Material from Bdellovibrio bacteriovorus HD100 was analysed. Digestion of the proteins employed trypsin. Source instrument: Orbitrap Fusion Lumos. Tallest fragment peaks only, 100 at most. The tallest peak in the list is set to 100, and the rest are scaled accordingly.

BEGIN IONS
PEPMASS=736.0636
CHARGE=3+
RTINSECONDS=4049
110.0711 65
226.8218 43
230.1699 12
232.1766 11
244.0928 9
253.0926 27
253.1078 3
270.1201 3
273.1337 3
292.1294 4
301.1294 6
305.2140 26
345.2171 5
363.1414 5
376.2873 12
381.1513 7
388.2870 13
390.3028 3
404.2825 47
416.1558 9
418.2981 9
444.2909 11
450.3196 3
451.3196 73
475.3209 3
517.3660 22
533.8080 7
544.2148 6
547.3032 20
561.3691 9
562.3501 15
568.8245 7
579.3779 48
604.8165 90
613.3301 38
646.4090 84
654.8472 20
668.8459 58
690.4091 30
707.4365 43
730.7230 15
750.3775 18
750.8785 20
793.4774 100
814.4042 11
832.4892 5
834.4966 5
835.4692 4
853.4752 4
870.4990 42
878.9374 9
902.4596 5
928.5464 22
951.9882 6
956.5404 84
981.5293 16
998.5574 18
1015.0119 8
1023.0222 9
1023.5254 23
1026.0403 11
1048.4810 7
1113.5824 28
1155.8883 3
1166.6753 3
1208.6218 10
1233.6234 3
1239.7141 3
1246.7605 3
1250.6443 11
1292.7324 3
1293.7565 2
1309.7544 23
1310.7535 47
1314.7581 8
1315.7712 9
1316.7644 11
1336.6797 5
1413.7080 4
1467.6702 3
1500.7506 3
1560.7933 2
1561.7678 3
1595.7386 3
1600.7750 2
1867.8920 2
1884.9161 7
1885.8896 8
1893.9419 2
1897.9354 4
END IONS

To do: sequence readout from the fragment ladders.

Neutral mass 2205.169 Da (precursor m/z 736.0636, 3+).

Take water plus a proton (19.018) as the start and read the y series from the C-terminus:
y1 451.3196: +432.3018 = K(+304.21)
y2 579.3779: +128.0583 = Q
y3 707.4365: +128.0586 = Q
y4 870.4990: +163.0625 = Y
y5 998.5574: +128.0584 = Q
y6 1113.5824: +115.0250 = D
y7 1250.6443: +137.0619 = H
y8 1413.7080: +163.0637 = Y
Whole peptide (MH+) minus the last y ion: 792.47 = a gap of unknown composition

b-ion series, N-terminus onward, starting at 1.007 (a proton):
b1 404.2825: +403.2752 = V with the terminal +304.21
b2 517.3660: +113.0835 = L/I
b3 646.4090: +129.0430 = E
b4 793.4774: +147.0684 = F
b5 956.5404: +163.0630 = Y
b7 1208.6218: +252.0814 = a gap that could be D + H
b8 1336.6797: +128.0579 = Q

Spectrum assigned to [TMTpro]-VLEFYHDQYQQK[TMTpro] (calc. 2205.172 Da). The steps do not tell L from I, so the letters chosen there are not shown by the ladders.

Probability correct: 0.99
What each peak is: y1 (451.32) | y2 (579.38) | y3 (707.44) | y4 (870.50) | y5 (998.56) | y6 (1113.58) | y7 (1250.64) | y8 (1413.71) | b1 (404.28) | b2 (517.37) | b3 (646.41) | b4 (793.48) | b5 (956.54) | b6++ (547.30) | b7 (1208.62) | b7++ (604.82) | b8 (1336.68) | b8++ (668.85) | b9++ (750.38) | b10++ (814.40) | y2-H2O (561.37) | y2-NH3 (562.35) | y3-NH3 (690.41) | y4-NH3 (853.48) | y5-NH3 (981.53) | y7-NH3 (1233.62) | a1 (376.29) | a5 (928.55) | int. DQ (244.09) | int. HD (253.09) | int. YH-CO (273.13) | int. QY (292.13) | int. YH (301.13) | int. HDQ (381.15) | int. YHD (416.16) | int. YHDQ (544.21) | imm(H) (110.07) | intact tag (305.21) | b9++ isotope (750.88)